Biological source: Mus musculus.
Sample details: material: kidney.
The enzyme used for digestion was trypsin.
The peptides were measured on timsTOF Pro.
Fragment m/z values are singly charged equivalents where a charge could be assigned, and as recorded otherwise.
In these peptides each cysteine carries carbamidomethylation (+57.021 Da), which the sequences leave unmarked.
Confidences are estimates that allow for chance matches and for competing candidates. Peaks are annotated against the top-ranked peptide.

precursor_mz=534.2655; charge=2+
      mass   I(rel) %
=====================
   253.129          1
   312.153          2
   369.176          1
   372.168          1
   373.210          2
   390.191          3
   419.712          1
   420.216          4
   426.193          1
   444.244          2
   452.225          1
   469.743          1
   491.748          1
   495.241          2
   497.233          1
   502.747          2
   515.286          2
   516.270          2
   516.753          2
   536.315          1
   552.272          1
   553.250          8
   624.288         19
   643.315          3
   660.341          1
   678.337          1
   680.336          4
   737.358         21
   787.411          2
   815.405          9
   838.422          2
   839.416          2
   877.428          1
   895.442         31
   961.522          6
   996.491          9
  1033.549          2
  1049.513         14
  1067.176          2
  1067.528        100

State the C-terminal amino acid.
Residue: histidine (H).

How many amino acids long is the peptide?
It contains 9 residues.

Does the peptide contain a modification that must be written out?
Yes, report hydroxyisobutyrylation on K4.

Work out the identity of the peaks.
y_2 +PH at 253.129 | y_3 +H at 390.191 | y_4 +Y at 553.250 | y_5 +A at 624.288 | y_6 +K(+86.04) at 838.422 | y_6++ at 419.712 | y_7 +G at 895.442 | y_8 +T at 996.491 | b_4 at 444.244 | b_5 +A at 515.286 | b_6 +Y at 678.337 | b_7 +H at 815.405 | b_6-H2O at 660.341 | a_7 at 787.411 | p at 1067.528 | int AYH at 372.168 | int TGK(+86.04) at 373.210

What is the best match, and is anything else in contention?
ATGK(+86.04)AYHPH (confidence 90%)

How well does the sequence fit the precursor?
That is an error of -2.9 ppm, since the calculated m/z is 534.2671.

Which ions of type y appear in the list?
y2, y3, y4, y5, y6, y7 and y8.

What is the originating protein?
Lipoma-preferred partner homolog (Lpp, Q8BFW7), residues 491 to 499.

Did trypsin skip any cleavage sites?
No, none.